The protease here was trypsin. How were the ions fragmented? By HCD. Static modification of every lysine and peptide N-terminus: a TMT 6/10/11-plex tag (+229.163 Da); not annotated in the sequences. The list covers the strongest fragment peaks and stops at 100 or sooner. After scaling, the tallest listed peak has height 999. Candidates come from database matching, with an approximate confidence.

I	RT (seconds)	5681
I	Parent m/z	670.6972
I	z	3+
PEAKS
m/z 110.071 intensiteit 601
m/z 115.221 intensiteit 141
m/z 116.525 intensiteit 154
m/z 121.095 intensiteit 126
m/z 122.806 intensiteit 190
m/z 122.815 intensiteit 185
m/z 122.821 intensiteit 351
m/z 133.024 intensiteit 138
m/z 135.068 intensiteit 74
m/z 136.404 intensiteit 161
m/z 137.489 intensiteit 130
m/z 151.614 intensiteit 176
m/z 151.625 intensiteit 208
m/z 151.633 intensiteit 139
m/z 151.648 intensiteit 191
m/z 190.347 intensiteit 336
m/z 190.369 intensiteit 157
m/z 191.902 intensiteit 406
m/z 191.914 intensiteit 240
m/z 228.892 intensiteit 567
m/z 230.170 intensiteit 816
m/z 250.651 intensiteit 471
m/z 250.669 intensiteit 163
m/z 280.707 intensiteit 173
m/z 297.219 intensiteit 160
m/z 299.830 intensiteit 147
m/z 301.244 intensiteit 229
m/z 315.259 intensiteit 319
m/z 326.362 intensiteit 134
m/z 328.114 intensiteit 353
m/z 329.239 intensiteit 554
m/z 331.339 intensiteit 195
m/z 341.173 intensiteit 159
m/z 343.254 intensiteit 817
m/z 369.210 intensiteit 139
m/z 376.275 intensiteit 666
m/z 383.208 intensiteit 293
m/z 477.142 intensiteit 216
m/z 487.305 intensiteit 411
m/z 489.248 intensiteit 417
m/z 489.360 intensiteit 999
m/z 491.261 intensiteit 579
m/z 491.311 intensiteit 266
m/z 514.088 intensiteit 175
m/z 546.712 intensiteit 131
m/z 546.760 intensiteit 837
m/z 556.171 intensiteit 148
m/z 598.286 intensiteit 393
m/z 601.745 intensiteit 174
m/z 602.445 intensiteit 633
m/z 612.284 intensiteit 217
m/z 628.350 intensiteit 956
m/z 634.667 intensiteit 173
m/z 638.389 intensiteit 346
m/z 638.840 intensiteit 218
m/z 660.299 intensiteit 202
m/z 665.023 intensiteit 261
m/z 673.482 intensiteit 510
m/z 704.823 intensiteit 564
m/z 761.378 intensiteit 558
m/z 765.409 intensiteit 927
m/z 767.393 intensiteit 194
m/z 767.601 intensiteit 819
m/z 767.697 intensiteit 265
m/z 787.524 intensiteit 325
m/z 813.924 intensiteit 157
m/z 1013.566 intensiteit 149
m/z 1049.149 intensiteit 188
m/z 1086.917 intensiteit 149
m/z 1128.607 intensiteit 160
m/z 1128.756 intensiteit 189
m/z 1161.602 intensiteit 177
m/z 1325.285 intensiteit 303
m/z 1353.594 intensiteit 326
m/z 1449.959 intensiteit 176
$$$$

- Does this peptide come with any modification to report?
  No, none to report.

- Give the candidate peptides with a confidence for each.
  VPSDHPDDMNAILK
P(correct): 0.99

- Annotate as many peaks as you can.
  y1+	376.275
y2+	489.360
y3+	602.445
y4+	673.482
y5+	787.524
b1+	329.239
b4+	628.350
b5+	765.409
b5++	383.208
b7++	489.248
b8++	546.760
b9++	612.284
b11++	704.823
b10-H2O++	660.299
a1+	301.244
prec-NH3+++	665.023
int(PDD)	328.114
imm H	110.071
intact tag	230.170

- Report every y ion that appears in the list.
  y1, y2, y3, y4 and y5.

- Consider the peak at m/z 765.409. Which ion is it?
  You are looking at b5+ at m/z 765.409, which corresponds to the first 5 residues (VPSDH), charge 1+.

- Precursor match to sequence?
  Using the theoretical m/z of 670.6959, one obtains an error of +2.0 ppm.